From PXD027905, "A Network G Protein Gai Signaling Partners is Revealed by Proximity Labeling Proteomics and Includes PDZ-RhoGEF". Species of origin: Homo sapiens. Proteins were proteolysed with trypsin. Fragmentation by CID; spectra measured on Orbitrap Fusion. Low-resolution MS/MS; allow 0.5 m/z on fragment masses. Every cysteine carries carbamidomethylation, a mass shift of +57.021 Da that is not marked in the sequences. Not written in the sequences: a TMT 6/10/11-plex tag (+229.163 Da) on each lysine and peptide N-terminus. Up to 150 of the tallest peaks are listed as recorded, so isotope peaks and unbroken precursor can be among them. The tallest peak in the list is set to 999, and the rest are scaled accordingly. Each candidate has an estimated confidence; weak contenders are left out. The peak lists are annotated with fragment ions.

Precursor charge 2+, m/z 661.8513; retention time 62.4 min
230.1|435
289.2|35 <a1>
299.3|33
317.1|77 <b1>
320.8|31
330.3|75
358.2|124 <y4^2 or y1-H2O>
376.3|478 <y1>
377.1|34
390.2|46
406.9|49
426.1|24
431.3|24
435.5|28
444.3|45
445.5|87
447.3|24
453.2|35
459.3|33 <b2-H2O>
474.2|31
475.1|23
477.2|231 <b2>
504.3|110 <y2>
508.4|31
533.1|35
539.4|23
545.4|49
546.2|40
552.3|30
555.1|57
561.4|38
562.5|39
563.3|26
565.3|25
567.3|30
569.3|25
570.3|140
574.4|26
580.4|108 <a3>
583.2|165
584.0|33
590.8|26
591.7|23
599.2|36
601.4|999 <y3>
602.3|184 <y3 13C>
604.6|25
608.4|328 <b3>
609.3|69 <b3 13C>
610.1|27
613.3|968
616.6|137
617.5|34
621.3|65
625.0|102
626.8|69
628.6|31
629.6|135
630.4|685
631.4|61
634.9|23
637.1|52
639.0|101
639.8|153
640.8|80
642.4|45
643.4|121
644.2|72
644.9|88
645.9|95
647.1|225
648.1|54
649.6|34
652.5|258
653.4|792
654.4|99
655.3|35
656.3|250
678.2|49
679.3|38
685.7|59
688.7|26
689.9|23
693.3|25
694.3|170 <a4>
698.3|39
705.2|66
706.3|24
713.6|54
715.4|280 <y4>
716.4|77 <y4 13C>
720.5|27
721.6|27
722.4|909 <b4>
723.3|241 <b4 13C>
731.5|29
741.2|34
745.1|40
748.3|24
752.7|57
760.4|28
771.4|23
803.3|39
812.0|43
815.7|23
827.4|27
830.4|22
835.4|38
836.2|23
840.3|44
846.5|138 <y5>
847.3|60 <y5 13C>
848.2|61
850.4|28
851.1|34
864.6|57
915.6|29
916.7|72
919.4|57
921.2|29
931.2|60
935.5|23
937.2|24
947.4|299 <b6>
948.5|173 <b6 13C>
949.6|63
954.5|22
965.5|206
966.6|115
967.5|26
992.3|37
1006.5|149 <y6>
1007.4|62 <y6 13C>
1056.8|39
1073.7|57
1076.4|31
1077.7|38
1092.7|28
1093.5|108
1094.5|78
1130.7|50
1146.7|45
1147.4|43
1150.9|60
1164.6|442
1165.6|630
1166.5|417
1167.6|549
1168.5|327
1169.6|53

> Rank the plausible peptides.
SCMNPQK
Confidence: 0.99
Competing matches: none

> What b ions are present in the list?
b1, b2, b3, b4 and b6.

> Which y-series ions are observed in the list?
y1, y2, y3, y4, y5 and y6.

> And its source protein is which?
A-kinase anchor protein 11 (AKAP11, Q9UKA4), residues 394 to 400.